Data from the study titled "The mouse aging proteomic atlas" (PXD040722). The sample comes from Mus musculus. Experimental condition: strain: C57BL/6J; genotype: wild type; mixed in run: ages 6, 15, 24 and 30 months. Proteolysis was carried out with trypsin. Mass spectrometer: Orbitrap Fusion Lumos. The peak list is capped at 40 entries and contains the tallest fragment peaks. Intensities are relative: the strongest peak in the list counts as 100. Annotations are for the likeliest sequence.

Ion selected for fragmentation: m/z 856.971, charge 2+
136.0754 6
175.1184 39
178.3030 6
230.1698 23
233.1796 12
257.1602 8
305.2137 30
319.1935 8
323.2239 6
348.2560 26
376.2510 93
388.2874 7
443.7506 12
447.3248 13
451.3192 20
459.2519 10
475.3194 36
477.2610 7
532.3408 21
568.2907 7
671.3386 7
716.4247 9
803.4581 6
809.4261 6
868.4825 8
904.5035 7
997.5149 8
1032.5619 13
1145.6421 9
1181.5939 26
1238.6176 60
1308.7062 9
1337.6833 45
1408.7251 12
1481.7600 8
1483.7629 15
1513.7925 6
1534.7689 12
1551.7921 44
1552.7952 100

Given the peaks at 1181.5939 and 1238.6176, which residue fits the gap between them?
They sit 57.0237 apart, and that matches glycine (G) (residue mass 57.0215).

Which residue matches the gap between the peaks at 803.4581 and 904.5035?
Subtraction gives 101.0454, which matches the residue mass of threonine (T) (101.0477).

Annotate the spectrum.
376.25 [b1], 1238.62 [y11], 1337.68 [y12], 175.12 [y1], 475.32 [b2], 305.21 [cleaved tag], 348.26 [a1], 1181.59 [y10], 532.34 [b3], 447.32 [a2], 1032.56 [b8], 1145.64 [b9], 716.42 [b5], 1308.71 [b10], 997.51 [y8], 257.16 [y2-NH3], 904.50 [b7], 568.29 [y4], 136.08 [imm(Y)], 803.46 [b6], 809.43 [y6]

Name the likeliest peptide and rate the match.
[TMTpro]-AVGPSSTQLYMVR
Est. probability: 99%
Runners-up: none close